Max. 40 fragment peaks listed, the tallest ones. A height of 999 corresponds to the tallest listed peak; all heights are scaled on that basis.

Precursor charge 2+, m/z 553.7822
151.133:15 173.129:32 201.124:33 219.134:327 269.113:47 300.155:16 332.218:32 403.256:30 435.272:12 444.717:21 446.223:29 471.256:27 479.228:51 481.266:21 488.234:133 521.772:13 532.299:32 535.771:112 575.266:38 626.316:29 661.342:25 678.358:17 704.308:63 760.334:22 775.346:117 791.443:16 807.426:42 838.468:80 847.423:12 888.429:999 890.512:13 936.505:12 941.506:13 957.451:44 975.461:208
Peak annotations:
* 201.124 = y_2-H2O
* 219.134 = y_2
* 332.218 = y_3
* 403.256 = y_4
* 444.717 = b_7++
* 446.223 = b_3
* 479.228 = b_8-H2O++
* 488.234 = b_8++
* 532.299 = y_5
* 575.266 = b_4
* 661.342 = y_6
* 704.308 = b_5
* 775.346 = b_6
* 847.423 = y_7
* 888.429 = b_7
* 957.451 = b_8-H2O
* 975.461 = b_8
Sequences that fit:
1) KMWEEAISL [very high, 99%]
PTMs: none
Elemental formula: C50H79N11O15S
Calculated monoisotopic mass: 1105.5478 Da
Species: Homo sapiens
Residues whose order the peaks leave open: K1-M2

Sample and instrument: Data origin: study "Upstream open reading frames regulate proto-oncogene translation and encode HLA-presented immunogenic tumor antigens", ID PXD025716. Material from Homo sapiens was analysed. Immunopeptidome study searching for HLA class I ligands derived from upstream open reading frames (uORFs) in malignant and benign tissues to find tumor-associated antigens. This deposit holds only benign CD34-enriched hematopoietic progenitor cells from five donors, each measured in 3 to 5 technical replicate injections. The peptides were not produced by a protease digestion step. Fragmentation used: CID.